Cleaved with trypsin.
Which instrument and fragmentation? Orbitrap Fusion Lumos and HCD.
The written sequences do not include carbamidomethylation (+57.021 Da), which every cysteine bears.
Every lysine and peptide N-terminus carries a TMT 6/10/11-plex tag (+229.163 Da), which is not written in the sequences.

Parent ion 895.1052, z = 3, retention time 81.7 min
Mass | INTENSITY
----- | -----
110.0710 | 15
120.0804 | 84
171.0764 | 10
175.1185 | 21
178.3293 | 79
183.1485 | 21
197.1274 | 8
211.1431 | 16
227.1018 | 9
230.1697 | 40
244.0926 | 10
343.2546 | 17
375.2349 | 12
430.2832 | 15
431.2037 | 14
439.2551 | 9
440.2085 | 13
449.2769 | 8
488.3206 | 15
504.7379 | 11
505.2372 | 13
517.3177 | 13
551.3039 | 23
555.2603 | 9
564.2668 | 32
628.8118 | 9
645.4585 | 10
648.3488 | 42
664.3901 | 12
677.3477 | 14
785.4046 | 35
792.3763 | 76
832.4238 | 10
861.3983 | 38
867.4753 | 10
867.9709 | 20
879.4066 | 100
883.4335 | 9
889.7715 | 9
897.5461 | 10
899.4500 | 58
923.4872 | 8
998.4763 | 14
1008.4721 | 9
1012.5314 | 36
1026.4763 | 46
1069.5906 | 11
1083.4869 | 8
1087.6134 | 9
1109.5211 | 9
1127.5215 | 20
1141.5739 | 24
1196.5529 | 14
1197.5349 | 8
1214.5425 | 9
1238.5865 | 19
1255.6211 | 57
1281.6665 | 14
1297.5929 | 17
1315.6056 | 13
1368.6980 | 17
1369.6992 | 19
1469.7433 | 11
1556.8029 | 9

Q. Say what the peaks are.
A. [(175.12, "y1"), (375.23, "y3"), (488.32, "y4"), (648.35, "y5"), (785.40, "y6"), (899.45, "y7"), (1012.53, "y8"), (1141.57, "y9"), (1255.62, "y10"), (1368.70, "y11"), (1469.74, "y12"), (1556.80, "y13"), (343.25, "b1"), (430.28, "b2"), (517.32, "b3"), (677.35, "b4"), (792.38, "b5"), (879.41, "b6"), (1026.48, "b7"), (1127.52, "b8"), (1214.54, "b9"), (1315.61, "b10"), (1238.59, "y10-NH3"), (861.40, "b6-H2O"), (1008.47, "b7-H2O"), (1109.52, "b8-H2O"), (1196.55, "b9-H2O"), (1297.59, "b10-H2O"), (998.48, "a7"), (244.09, "int(NE)"), (110.07, "imm(H)"), (120.08, "imm(F)"), (230.17, "intact tag"), (1369.70, "y11 iso1")]

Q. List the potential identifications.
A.
  LSSCDSFTSTINELNHCLSLR	0.99

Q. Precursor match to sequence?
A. Compared with the calculated m/z (895.1054), the error amounts to -0.2 ppm.

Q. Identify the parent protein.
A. Bifunctional glutamate/proline--tRNA ligase (EPRS1, P07814), residues 89 to 109.

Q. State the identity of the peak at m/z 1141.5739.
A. Ion y9 is the peak at m/z 1141.5739: the last 9 residues (ELNHCLSLR), charge 1+.

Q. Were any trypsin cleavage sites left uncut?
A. It has none.